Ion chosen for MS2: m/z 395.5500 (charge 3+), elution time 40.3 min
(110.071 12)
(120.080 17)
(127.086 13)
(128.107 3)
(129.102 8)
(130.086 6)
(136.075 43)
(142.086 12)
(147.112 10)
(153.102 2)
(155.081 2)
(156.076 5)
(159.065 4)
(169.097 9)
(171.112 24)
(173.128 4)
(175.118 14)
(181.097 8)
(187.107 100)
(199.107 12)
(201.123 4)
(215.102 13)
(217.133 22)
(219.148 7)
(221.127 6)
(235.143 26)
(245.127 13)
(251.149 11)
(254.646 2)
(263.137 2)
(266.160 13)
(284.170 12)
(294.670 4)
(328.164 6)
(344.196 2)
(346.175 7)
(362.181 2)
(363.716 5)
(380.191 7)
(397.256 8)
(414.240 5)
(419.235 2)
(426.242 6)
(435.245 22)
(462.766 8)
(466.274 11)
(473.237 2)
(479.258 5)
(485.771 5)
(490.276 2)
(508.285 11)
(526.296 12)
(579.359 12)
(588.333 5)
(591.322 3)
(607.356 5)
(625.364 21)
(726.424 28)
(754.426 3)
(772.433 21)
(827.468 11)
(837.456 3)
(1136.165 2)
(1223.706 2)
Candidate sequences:
* DVTPFVELHK (confidence 0.90)
Formula: C55H85N13O16
Calculated monoisotopic mass: 1183.6237 Da
Matched intensity: 64%
Backbone bonds with an ion: 8 of 9
Protein match: Isopentenyl-diphosphate delta-isomerase 2 (IDI2, Q9BXS1)
Taxon: Homo sapiens
Measured neutral mass: 1183.628 Da
What each peak is:
  187.11 a2+
  171.11 internal TP-CO
  435.25 y7++
  217.13 internal PF-CO
  625.36 y5+
  772.43 y6+
  120.08 Imm-F
  266.16 y2-H2O+
  215.10 b2+
  245.13 internal PF
  526.30 y4+
  199.11 internal TP
  110.07 Imm-H
  284.17 y2+
  508.29 y4-H2O+
  251.15 internal LH
  147.11 y1+
  181.10 internal TP-H2O
  397.26 y3+
  129.10 y1-H2O+
  346.18 internal TPF
  380.19 internal ELH
  328.16 internal TPF-H2O
  426.24 y7-H2O++
  130.09 y1-NH3+
  479.26 internal VELH
  607.36 y5-H2O+
  485.77 y8++
  173.13 internal VT-CO
  201.12 internal VT
  754.43 y6-H2O+
  254.65 y4-H2O++
  344.20 internal PFV
  362.18 internal ELH-H2O
  473.24 internal PFVE

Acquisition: In terms of species, the sample is from Homo sapiens. Fragmentation: HCD.